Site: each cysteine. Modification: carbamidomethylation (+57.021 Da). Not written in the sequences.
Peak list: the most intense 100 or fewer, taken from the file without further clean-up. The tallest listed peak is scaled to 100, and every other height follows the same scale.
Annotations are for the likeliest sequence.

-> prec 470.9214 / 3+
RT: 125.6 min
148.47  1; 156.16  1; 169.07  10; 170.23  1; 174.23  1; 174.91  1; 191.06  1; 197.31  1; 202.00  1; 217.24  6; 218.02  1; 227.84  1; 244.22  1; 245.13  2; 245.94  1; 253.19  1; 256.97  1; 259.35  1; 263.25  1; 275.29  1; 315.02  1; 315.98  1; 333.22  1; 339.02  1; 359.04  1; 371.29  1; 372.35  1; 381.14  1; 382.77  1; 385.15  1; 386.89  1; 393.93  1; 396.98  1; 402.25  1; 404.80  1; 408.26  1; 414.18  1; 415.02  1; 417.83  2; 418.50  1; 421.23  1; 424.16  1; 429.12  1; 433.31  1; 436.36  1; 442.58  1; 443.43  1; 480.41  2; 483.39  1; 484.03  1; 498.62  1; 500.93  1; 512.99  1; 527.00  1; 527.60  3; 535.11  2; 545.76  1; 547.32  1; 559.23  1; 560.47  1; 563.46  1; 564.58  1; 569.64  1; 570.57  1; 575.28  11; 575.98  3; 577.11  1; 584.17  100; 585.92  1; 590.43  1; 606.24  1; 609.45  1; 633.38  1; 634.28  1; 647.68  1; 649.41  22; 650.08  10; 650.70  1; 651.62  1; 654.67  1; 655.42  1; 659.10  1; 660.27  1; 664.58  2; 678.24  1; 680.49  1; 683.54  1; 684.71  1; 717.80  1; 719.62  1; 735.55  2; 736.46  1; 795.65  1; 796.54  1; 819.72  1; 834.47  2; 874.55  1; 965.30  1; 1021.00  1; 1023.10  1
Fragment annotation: a2 217.24, y7^2+ 417.83, y10-H2O^2+ or y10-NH3^2+ 575.28, y10^2+ 584.17, y11^2+ 649.41, y5 664.58, y6 735.55, y6 isotope 736.46
Best candidate: LMNSMVAEFLKK, 0.99
Elemental formula: C63H107N15O17S2; Theoretical neutral mass: 1409.7411 Da; Mass error: +0.9 ppm; Matched intensity: 62%; Bonds covered: 5 of 11; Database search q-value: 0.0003; Order taken from the database: N3-M5, E8-K12

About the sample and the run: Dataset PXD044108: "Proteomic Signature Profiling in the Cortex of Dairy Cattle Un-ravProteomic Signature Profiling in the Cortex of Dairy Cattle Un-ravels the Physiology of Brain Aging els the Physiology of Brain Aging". The origin of the sample is Bos taurus. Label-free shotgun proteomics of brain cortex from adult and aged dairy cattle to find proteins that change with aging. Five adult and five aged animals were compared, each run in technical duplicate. Cleavage enzyme: trypsin. Recorded with CID fragmentation (instrument: LTQ Orbitrap). Fragment masses are of low resolution, good to about 0.5 m/z.